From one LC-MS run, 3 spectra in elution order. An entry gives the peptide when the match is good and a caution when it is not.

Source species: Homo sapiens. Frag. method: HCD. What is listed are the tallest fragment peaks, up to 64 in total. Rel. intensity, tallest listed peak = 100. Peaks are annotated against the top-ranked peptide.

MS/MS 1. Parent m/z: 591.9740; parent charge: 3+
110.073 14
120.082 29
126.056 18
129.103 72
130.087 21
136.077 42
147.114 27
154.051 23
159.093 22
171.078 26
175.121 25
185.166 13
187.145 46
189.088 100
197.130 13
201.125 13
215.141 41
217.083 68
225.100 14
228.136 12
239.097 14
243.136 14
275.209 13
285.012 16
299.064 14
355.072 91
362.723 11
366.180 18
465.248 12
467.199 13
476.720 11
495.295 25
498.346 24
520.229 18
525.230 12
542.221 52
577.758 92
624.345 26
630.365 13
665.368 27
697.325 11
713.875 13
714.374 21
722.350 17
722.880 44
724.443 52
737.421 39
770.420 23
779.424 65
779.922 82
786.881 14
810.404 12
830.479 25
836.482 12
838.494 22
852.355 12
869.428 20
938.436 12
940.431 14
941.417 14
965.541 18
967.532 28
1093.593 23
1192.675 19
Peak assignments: 110.073 -> imm. H, 129.103 -> y1-H2O, 130.087 -> y1-NH3, 136.077 -> imm. Y, 147.114 -> y1, 189.088 -> a2, 217.083 -> b2, 275.209 -> y2, 366.180 -> internal LN[Deamidated]H, 465.248 -> internal LN[Deamidated]HV, 495.295 -> y4, 624.345 -> y5, 665.368 -> y11 2+, 713.875 -> y12-H2O 2+, 714.374 -> y12-NH3 2+, 722.880 -> y12 2+, 737.421 -> y6, 770.420 -> y13-H2O 2+, 779.424 -> y13 2+, 779.922 -> y13 2+ 13C, 836.482 -> y7, 938.436 -> b8, 965.541 -> y8, 1093.593 -> y9, 1192.675 -> y10
Plausible peptides:
#1 SELN[Deamidated]HVQEVLEGYKK	confident
Formula: C78H124N20O27; Precursor error: +3.2 ppm; Matched intensity: 47%; Bonds covered: 12 of 14

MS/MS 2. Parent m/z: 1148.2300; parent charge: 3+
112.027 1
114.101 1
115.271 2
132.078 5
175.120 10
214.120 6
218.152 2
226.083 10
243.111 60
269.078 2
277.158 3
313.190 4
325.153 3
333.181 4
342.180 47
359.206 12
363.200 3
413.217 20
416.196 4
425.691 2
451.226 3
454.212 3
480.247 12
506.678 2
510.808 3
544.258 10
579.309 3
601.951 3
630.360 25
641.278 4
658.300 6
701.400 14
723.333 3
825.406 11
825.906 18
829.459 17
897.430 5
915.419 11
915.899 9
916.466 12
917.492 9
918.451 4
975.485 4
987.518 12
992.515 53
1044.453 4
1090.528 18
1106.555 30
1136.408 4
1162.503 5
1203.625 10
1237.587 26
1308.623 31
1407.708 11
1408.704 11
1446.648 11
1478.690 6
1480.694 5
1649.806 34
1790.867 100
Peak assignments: 218.152 -> y2, 277.158 -> a2, 333.181 -> y3, 342.180 -> internal NQV, 413.217 -> internal NQVA, 416.196 -> internal VAMN, 480.247 -> y4, 579.309 -> y5, 825.406 -> y15 2+, 825.906 -> y15 2+ 13C, 916.466 -> y17-NH3 2+, 975.485 -> y9-NH3, 992.515 -> y9, 1106.555 -> y10, 1237.587 -> y11, 1308.623 -> y12, 1407.708 -> y13, 1408.704 -> b12, 1649.806 -> y15
Plausible peptides:
#1 [Acetyl]-YVAFTDTERLIGDAAKNQVAMNPTNTVFDAK	probable
Formula: C151H236N40O50S; Precursor error: -5.6 ppm; Matched intensity: 44%; Bonds covered: 11 of 30; Protein: Heat shock cognate 71 kDa protein (HSPA8, P11142)

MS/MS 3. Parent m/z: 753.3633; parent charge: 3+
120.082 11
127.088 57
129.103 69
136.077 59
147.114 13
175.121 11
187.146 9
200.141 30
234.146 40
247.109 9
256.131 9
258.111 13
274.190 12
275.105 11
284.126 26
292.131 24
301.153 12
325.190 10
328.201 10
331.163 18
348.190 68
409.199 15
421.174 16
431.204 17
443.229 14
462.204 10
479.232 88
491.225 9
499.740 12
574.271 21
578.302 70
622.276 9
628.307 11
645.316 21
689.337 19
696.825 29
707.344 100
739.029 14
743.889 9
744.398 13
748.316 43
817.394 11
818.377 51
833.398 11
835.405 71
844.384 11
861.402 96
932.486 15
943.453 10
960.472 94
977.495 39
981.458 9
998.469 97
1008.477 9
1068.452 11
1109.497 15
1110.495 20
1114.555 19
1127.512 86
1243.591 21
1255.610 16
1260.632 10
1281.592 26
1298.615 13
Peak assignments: 120.082 -> b2-H2O 2+, 129.103 -> y1-H2O, 136.077 -> imm. Y, 147.114 -> y1, 234.146 -> y2, 258.111 -> internal QE, 292.131 -> internal YQ, 301.153 -> internal K[Carbamyl]E, 331.163 -> y3-NH3, 348.190 -> y3, 409.199 -> y7-H2O 2+, 421.174 -> internal EYQ, 462.204 -> y4-NH3, 479.232 -> y4, 491.225 -> y8-NH3 2+, 499.740 -> y8 2+, 574.271 -> b5, 578.302 -> y5, 689.337 -> y6-H2O, 707.344 -> y6, 817.394 -> y7-H2O, 818.377 -> y7-NH3, 835.405 -> y7, 943.453 -> b8-NH3, 960.472 -> b8, 998.469 -> y8, 1109.497 -> y9-H2O, 1110.495 -> y9-NH3, 1114.555 -> b9-NH3, 1127.512 -> y9, 1243.591 -> b10-NH3, 1281.592 -> y10-NH3, 1298.615 -> y10
Plausible peptides:
#1 KQDMAC[Carbamidomethyl]LLK[Carbamyl]EYQEVMNSK	likely
#2 [Carbamyl]-KQDMAC[Carbamidomethyl]LLKEYQEVMNSK	unlikely
Positional isomers that this scan does not fully resolve.